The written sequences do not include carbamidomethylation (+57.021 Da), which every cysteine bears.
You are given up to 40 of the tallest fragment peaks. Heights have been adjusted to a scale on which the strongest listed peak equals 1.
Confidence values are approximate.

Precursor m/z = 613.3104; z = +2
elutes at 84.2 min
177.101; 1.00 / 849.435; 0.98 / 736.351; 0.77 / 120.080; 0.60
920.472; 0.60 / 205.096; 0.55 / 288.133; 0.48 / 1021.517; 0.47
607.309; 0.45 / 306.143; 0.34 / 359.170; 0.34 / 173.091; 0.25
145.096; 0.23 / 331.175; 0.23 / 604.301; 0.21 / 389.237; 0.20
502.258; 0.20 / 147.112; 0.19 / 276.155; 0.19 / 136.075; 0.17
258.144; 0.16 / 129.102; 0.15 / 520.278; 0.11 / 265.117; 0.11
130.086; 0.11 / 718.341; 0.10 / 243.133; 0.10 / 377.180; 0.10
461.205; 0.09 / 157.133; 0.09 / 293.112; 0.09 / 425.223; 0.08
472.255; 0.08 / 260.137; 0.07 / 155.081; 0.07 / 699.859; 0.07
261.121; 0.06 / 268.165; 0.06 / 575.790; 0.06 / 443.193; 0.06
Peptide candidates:
#1 GFTALESMLEK - secure, 99%
Calculated mass: 1224.6060 Da; Bonds covered: 9 of 10; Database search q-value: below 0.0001; Order not shown by the fragments: G1-F2
Labelled peaks: y1 at 147.112; y2 at 276.155; y3 at 389.237; y4 at 520.278; y5 at 607.309; y6 at 736.351; y7 at 849.435; y7++ at 425.223; y8 at 920.472; y9 at 1021.517; b2 at 205.096; b3 at 306.143; b4 at 377.180; y1-H2O at 129.102; y1-NH3 at 130.086; y2-H2O at 258.144; y6-H2O at 718.341; y9-H2O++ at 502.258; y10-H2O++ at 575.790; b3-H2O at 288.133; b4-H2O at 359.170; b5-H2O at 472.255; a2 at 177.101; prec-H2O++ at 604.301; internal TA-CO at 145.096; internal TA-H2O at 155.081; internal TA at 173.091; internal LE at 243.133; internal LESM at 461.205; immonium F at 120.080

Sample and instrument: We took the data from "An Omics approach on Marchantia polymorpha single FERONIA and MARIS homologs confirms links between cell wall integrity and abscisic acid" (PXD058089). Source organism: Marchantia polymorpha. Experimental condition: run type: fraction series; material: thallus with rhizoids; pooled conditions: Tak-1, Tak-2, Mpfer-1, Mpmri-1; extract: strong cation exchange fractionation; fraction: SCX fraction 8. Protease for the digest: trypsin. Fragmentation was carried out by HCD, with Q Exactive Plus as the instrument.